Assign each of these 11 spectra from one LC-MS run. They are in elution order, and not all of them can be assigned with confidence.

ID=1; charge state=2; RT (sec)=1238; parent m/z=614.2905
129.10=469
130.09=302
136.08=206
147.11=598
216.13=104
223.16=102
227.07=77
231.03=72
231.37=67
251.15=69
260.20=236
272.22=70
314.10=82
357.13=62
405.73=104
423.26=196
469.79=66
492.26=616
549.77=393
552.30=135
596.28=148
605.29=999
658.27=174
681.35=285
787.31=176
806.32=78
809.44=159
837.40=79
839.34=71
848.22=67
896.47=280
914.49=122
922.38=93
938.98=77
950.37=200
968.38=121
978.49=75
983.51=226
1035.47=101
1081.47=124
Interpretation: EN(deam)SSKEEYLK
Confidence: 99%
Modified residues: deamidation on N2
Share of listed intensity explained: 80%
Bonds covered: 9 of 9
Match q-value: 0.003
Organism: Flavobacterium johnsoniae
Marked peaks:
- 147.11: y1 +K
- 260.20: y2 +L
- 423.26: y3 +Y
- 552.30: y4 +E
- 681.35: y5 +E
- 809.44: y6 +K
- 896.47: y7 +S
- 983.51: y8 +S
- 492.26: y8(2+)
- 549.77: y9(2+) +N(deam)
- 968.38: b8
- 1081.47: b9 +L
- 129.10: y1-H2O
- 130.09: y1-NH3
- 227.07: b2-H2O
- 314.10: b3-H2O
- 658.27: b6-H2O
- 787.31: b7-H2O
- 950.37: b8-H2O
- 605.29: p-H2O(2+)
- 216.13: int(SK)
- 136.08: imm. Y

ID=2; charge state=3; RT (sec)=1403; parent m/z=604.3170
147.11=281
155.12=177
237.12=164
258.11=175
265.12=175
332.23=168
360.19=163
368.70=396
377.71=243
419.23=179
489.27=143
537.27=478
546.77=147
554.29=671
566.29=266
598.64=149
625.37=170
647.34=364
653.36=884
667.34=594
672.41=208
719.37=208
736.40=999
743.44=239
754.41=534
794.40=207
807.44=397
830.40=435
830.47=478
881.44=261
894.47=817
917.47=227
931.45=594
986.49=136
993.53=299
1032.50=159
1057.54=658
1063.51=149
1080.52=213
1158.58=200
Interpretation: (+26)-KGVENVTYSASM(ox)NLKK
Confidence: 90%
Modified residues: an acetaldehyde adduct on the N-terminus and oxidation on M12
Share of listed intensity explained: 70%
Bonds covered: 8 of 15
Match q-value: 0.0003
Organism: Flavobacterium johnsoniae
Marked peaks:
- 147.11: y1 +K
- 736.40: y6
- 368.70: y6(2+)
- 807.44: y7 +A
- 894.47: y8 +S
- 1057.54: y9 +Y
- 1158.58: y10 +T
- 155.12: b1 +(+26)-K
- 554.29: b5
- 653.36: b6 +V
- 754.41: b7 +T
- 377.71: b7(2+)
- 917.47: b8 +Y
- 672.41: y6-CH4SO
- 719.37: y6-NH3
- 360.19: y6-NH3(2+)
- 743.44: y7-CH4SO
- 830.47: y8-CH4SO
- 993.53: y9-CH4SO
- 537.27: b5-NH3
- 986.49: b9-H2O
- 625.37: a6
- 598.64: p-NH3(3+)
- 237.12: int(TY-CO)
- 265.12: int(TY)

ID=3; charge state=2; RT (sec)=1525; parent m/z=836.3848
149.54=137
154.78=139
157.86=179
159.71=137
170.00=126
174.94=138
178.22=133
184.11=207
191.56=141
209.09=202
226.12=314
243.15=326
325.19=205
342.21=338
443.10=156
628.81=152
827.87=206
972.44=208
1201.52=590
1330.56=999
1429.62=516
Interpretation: NKVEGGDFM(diox)SITGER
Confidence: 35%
Other contenders: none of these - 65%
Marked peaks:
- 972.44: y8
- 1201.52: y11 +GGD
- 1330.56: y12 +E
- 1429.62: y13 +V
- 243.15: b2 +NK
- 342.21: b3 +V
- 226.12: b2-NH3
- 325.19: b3-NH3
- 827.87: p-NH3(2+)

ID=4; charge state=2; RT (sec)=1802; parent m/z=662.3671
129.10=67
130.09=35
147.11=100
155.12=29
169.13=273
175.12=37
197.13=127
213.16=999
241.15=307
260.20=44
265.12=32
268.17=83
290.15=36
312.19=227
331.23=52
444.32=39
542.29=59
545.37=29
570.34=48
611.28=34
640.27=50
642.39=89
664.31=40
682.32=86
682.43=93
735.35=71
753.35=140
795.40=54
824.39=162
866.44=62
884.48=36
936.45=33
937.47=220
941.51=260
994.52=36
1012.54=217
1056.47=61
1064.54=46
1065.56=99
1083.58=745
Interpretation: (+26)-TIAAGSDHTIAIK
Confidence: 60%
Other contenders: none of these - 40%
Marked peaks:
- 147.11: y1 +K
- 260.20: y2 +I
- 331.23: y3 +A
- 444.32: y4 +I
- 545.37: y5 +T
- 682.43: y6 +H
- 884.48: y8 +SD
- 941.51: y9 +G
- 1012.54: y10 +A
- 1083.58: y11 +A
- 542.29: y11(2+)
- 241.15: b2 +(+26)-TI
- 312.19: b3 +A
- 1064.54: b11
- 129.10: y1-H2O
- 130.09: y1-NH3
- 1065.56: y11-H2O
- 213.16: a2

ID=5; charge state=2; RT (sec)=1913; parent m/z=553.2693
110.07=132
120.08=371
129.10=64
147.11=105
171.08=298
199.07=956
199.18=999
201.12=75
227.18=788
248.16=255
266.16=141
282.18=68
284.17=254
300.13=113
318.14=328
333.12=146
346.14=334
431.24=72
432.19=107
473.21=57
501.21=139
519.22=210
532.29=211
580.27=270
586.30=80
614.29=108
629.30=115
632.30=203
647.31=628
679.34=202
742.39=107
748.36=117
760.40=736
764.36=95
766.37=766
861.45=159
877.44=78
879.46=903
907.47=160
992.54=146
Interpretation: (+26)-DGFIDTFHK
Confidence: 85%
Other contenders: none of these - 15%
Modified residues: an acetaldehyde adduct on the N-terminus
Share of listed intensity explained: 46%
Bonds covered: 7 of 8
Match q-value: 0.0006
Organism: Flavobacterium johnsoniae
Marked peaks:
- 147.11: y1 +K
- 284.17: y2 +H
- 431.24: y3 +F
- 532.29: y4 +T
- 647.31: y5 +D
- 760.40: y6 +I
- 907.47: y7 +F
- 199.07: b2 +(+26)-DG
- 346.14: b3 +F
- 129.10: y1-H2O
- 266.16: y2-H2O
- 629.30: y5-H2O
- 742.39: y6-H2O
- 171.08: a2
- 318.14: a3
- 501.21: int(DTFH)
- 110.07: imm. H
- 120.08: imm. F

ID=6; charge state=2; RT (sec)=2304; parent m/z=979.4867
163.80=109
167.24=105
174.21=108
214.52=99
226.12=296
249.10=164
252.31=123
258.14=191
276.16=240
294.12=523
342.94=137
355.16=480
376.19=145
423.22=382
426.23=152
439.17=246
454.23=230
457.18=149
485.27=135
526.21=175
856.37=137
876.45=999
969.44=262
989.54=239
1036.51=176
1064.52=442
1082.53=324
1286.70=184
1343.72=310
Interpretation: (ac)-HNYSAGPSILPQEVFEK
Confidence: 85%
Other contenders: none of these - 15%
Modified residues: acetylation on the N-terminus
Share of listed intensity explained: 80%
Bonds covered: 8 of 16
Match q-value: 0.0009
Organism: Flavobacterium johnsoniae
Marked peaks:
- 276.16: y2 +EK
- 423.22: y3 +F
- 876.45: y7
- 989.54: y8 +L
- 1286.70: y11 +PSI
- 1343.72: y12 +G
- 294.12: b2 +(ac)-HN
- 457.18: b3 +Y
- 969.44: b9
- 1082.53: b10 +L
- 258.14: y2-H2O
- 439.17: b3-H2O
- 526.21: b4-H2O
- 1064.52: b10-H2O
- 226.12: int(PQ)
- 355.16: int(PQE)
- 376.19: int(EVF)
- 454.23: int(PQEV)

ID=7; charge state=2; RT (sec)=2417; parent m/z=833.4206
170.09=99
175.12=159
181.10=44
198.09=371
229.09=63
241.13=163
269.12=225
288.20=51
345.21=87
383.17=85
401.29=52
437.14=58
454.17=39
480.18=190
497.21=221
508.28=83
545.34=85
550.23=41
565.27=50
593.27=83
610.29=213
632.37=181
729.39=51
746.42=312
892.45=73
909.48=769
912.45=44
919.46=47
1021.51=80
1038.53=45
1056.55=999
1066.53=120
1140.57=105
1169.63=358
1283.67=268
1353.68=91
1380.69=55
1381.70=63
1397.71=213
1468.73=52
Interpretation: (+26)-NGANNLFYNSGSLIR
Confidence: 85%
Other contenders: none of these - 15%
Modified residues: an acetaldehyde adduct on the N-terminus
Share of listed intensity explained: 85%
Bonds covered: 12 of 14
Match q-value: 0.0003
Organism: Flavobacterium johnsoniae
Marked peaks:
- 175.12: y1 +R
- 288.20: y2 +I
- 401.29: y3 +L
- 545.34: y5 +GS
- 632.37: y6 +S
- 746.42: y7 +N
- 909.48: y8 +Y
- 1056.55: y9 +F
- 1169.63: y10 +L
- 1283.67: y11 +N
- 1397.71: y12 +N
- 198.09: b2 +(+26)-NG
- 269.12: b3 +A
- 383.17: b4 +N
- 497.21: b5 +N
- 610.29: b6 +L
- 729.39: y7-NH3
- 892.45: y8-NH3
- 1038.53: y9-H2O
- 1380.69: y12-NH3
- 480.18: b5-NH3
- 593.27: b6-NH3
- 170.09: a2
- 241.13: a3
- 229.09: int(NN)
- 1381.70: y12-NH3 M+1

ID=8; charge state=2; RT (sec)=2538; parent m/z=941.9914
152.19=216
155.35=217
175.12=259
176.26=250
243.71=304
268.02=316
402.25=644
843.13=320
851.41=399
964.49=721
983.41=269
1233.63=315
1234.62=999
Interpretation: ITSFSIGNVLGNYN(deam)QVR
Confidence: 70%
Other contenders: ITSFSIGNVLGN(deam)YNQVR - 10%; none of these - 20%
Same sequence; the site is what is uncertain.
Organism: Flavobacterium johnsoniae
Marked peaks (first sequence):
- 175.12: y1 +R
- 402.25: y3 +QV
- 851.41: y7
- 964.49: y8 +L
- 1234.62: y11 +GNV

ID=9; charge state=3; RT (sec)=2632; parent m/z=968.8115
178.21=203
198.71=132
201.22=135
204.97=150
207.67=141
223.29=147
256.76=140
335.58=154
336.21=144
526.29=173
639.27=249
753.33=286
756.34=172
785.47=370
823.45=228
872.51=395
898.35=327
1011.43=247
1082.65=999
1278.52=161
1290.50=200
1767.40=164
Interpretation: GAW(ox)HEWDIHEIDM(ox)AVPLSPSEVLLK
Confidence: 20%
Other contenders: GAWHEW(ox)DIHEIDM(ox)AVPLSPSEVLLK - 20%; none of these - 60%
Same sequence; the site is what is uncertain.
Marked peaks (first sequence):
- 785.47: y7
- 872.51: y8 +S
- 1082.65: y10 +PL
- 898.35: b7
- 1011.43: b8 +I
- 639.27: b10(2+) +HE
- 753.33: b12(2+) +ID
- 336.21: y6-NH3(2+)
- 526.29: int(PSEVL)

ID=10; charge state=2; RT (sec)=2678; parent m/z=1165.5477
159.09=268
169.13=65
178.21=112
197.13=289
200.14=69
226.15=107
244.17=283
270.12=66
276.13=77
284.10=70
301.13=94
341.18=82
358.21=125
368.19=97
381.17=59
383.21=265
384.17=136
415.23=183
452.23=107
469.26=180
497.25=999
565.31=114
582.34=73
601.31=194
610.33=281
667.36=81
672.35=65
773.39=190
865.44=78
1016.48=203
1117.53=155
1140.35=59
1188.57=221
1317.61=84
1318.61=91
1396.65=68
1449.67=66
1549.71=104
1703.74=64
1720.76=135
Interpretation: (+26)-LGWNIGNTMEATGGETAWGNPK
Confidence: 90%
Modified residues: an acetaldehyde adduct on the N-terminus
Share of listed intensity explained: 81%
Bonds covered: 16 of 21
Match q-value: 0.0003
Organism: Flavobacterium johnsoniae
Marked peaks:
- 244.17: y2 +PK
- 358.21: y3 +N
- 415.23: y4 +G
- 601.31: y5 +W
- 672.35: y6 +A
- 773.39: y7 +T
- 1016.48: y10 +GGE
- 1117.53: y11 +T
- 1188.57: y12 +A
- 1317.61: y13 +E
- 1549.71: y15 +TM
- 1720.76: y17 +GN
- 197.13: b2 +(+26)-LG
- 383.21: b3 +W
- 497.25: b4 +N
- 610.33: b5 +I
- 667.36: b6 +G
- 226.15: y2-H2O
- 341.18: y3-NH3
- 1703.74: y17-NH3
- 169.13: a2
- 469.26: a4
- 582.34: a5
- 301.13: int(WN)
- 159.09: imm. W
- 1318.61: y13 M+1

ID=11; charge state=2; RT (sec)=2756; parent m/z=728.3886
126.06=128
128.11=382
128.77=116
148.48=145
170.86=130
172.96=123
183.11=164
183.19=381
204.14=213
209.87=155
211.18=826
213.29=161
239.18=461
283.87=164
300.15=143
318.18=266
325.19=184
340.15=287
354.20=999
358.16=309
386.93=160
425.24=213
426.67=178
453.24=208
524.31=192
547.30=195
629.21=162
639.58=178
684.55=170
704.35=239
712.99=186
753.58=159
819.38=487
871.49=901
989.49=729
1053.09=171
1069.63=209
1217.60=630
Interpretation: (+26)-LVDLGIDTDGLNGK
Confidence: 80%
Other contenders: none of these - 20%
Marked peaks:
- 204.14: y2 +GK
- 318.18: y3 +N
- 704.35: y7
- 819.38: y8 +D
- 989.49: y10 +GI
- 1217.60: y12 +DL
- 239.18: b2 +(+26)-LV
- 354.20: b3 +D
- 524.31: b5 +LG
- 211.18: a2

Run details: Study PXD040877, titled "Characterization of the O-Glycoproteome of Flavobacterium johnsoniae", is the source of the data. Taxonomy: Flavobacterium johnsoniae UW101. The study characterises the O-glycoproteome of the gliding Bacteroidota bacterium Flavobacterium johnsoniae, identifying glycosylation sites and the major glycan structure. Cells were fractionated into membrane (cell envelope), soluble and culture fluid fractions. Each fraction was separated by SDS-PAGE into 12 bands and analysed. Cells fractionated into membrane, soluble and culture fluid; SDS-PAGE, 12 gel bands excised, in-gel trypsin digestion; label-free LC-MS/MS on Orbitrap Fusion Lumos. Sample details: strain: UW101; extract: SDS-PAGE gel bands, trypsin digest. The digest was prepared with trypsin. MS used: Orbitrap Fusion Lumos.